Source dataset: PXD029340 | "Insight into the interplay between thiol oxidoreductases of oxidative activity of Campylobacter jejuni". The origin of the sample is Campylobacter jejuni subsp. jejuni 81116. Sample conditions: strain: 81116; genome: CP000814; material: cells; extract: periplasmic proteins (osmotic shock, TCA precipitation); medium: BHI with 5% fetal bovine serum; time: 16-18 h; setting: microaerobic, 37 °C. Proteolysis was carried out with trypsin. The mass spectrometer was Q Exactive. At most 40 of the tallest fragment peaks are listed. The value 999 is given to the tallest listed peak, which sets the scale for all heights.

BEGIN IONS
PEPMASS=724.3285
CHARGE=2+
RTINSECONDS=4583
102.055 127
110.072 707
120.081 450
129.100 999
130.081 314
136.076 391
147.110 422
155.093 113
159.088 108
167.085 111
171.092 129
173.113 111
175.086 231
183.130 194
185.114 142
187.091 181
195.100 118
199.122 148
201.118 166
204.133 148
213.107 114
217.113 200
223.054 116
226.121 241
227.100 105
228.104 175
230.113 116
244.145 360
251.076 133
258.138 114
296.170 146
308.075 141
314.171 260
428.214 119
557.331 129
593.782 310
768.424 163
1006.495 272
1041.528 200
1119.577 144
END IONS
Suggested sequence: TC[+45.9877]GVSGEPNPLAEK
Probability correct: 0.90
Not ruled out: none found
Molecular formula: C59H98N16O22S2
Calculated monoisotopic mass: 1446.6483 Da
Cleavages seen: 5 of 13
Precursor neutral mass: 1446.642 Da
Order not shown by the fragments: T1-G3, S5-E7, P8-N9, P10-E13
Peaks accounted for: imm. E at 102.06, y1 at 147.11, a2 at 223.05, b3 at 308.08, y5 at 557.33, y7 at 768.42, y10 at 1041.53